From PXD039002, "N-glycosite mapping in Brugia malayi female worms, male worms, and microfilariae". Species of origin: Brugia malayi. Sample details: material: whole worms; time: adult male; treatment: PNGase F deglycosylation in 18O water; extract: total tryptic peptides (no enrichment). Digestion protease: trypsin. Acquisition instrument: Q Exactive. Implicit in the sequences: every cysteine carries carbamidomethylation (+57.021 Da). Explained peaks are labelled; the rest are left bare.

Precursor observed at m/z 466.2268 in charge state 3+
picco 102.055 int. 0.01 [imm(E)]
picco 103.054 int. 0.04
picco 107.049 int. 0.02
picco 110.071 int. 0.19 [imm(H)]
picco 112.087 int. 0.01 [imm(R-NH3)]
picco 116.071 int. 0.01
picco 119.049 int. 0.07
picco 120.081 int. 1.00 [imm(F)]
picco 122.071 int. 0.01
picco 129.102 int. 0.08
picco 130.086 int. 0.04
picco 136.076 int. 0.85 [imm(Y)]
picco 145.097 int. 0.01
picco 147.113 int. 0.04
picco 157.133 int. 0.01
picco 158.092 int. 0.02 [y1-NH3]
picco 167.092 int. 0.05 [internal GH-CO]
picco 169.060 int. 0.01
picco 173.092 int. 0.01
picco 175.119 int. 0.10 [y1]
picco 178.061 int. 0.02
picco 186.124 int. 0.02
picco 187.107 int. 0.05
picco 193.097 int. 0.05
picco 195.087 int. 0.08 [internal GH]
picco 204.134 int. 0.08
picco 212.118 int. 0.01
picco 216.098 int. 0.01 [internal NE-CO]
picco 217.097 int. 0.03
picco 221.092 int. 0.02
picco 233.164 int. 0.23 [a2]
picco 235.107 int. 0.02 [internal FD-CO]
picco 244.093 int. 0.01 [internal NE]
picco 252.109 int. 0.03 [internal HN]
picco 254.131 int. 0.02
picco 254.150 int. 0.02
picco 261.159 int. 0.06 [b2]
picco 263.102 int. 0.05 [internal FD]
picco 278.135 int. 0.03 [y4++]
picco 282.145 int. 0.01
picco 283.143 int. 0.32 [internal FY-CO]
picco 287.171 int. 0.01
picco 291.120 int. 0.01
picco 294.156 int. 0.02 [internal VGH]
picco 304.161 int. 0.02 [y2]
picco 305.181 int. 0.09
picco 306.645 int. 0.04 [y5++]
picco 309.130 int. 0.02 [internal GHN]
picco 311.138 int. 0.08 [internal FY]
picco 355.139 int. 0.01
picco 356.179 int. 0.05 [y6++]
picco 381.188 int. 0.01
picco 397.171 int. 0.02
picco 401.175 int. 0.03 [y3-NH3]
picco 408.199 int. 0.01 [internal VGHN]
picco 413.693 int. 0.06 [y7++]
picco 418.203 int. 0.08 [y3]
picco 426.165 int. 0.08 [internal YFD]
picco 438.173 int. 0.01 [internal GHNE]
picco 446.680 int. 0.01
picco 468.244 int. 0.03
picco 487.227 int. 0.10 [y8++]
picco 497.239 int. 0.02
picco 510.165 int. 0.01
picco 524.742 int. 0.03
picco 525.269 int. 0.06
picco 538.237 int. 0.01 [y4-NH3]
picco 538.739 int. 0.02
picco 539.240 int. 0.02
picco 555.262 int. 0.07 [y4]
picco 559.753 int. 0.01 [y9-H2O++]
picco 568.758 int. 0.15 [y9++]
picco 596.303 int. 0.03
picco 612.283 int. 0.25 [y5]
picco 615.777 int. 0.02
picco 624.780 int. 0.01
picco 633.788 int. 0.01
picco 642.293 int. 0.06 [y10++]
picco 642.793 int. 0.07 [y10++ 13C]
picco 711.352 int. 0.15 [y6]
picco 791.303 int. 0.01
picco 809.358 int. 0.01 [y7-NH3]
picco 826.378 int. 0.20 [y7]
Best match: IFYFDVGHNER - secure
Elemental formula: C65H89N17O18 | Theoretical neutral mass: 1395.6571 Da | Mass error: +1.0 ppm | Explained intensity: 81% | Neutral mass: 1395.659 Da | Order not shown by the fragments: none